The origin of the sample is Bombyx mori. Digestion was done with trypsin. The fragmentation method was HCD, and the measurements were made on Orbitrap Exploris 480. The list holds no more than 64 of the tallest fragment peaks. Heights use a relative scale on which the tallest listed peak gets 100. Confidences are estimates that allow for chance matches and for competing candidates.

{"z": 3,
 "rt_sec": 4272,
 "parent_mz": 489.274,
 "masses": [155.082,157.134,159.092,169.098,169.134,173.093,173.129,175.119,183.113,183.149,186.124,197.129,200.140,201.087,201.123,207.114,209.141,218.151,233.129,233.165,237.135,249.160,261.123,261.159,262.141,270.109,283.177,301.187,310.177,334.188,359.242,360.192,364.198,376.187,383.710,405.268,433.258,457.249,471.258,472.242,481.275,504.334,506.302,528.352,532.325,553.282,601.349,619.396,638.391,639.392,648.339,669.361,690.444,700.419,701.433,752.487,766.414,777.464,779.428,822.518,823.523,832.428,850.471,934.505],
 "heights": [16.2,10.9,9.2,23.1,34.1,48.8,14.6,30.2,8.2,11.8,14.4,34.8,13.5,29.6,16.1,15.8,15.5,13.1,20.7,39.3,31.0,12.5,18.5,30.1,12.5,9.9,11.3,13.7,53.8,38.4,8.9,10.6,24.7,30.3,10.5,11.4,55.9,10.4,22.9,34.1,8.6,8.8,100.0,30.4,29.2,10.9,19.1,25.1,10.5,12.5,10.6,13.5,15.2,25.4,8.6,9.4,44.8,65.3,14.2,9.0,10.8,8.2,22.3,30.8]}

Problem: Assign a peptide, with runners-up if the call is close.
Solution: VPVHVPAPYPVYK, probable, 90%

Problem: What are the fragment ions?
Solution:
mz,ion
169.134,a2
197.129,b2
310.177,y2
334.188,internal PVH
360.192,internal YPV
383.710,y6^2+
433.258,b4
457.249,internal PYPV
504.334,a5
506.302,y4
532.325,b5
601.349,internal PVHVPA
669.361,y5
700.419,b7
766.414,y6
934.505,y8

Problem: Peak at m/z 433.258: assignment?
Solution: m/z 433.258: b4, the first 4 residues (VPVH), charge 1+.

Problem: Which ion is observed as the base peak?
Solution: m/z 506.302 corresponds to y4, i.e. the last 4 residues (PVYK), charge 1+.

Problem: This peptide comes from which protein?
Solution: Glycine rich protein (BmGRP3, Q4LEQ7), residues 205 to 217; it is shared, with other genes numbering 1.

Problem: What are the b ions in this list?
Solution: b2, b4, b5 and b7.